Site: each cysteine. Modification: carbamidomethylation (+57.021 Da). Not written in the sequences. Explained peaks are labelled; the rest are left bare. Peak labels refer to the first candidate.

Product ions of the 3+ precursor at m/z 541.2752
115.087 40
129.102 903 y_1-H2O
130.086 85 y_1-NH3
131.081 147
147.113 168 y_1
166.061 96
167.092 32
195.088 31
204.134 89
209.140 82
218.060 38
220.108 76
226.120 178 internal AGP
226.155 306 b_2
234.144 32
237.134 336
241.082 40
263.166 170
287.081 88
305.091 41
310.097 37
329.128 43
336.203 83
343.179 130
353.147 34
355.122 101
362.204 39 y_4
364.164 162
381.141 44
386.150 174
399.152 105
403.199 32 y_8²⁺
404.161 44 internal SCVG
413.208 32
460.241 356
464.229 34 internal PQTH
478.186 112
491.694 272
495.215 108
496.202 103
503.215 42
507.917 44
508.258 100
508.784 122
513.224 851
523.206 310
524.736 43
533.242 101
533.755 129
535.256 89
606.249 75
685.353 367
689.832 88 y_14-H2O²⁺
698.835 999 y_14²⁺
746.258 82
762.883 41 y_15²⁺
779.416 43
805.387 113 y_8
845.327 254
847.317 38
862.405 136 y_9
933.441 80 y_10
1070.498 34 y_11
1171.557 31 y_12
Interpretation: PKPQTHAGPSCVGSAK (firm)
Modifications: only the fixed ones; Calculated mass: 1620.8042 Da; Precursor mass error: -0.3 ppm; Intensity explained: 36%; Source protein: Uncharacterized protein KIAA1958 (KIAA1958, Q8N8K9); Position in protein: 236-251; Organism: Homo sapiens; Observed mass: 1620.804 Da; Residues whose order the peaks leave open: P3-Q4, P9-V12, G13-A15

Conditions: The biological source of the sample is Homo sapiens. Sample conditions: strain: U2OS; treatment: hydroxyurea; time: 2 h; extract: His10-SUMO-2 conjugate purification (denaturing). Digestion was done with trypsin. Fragmentation method: HCD.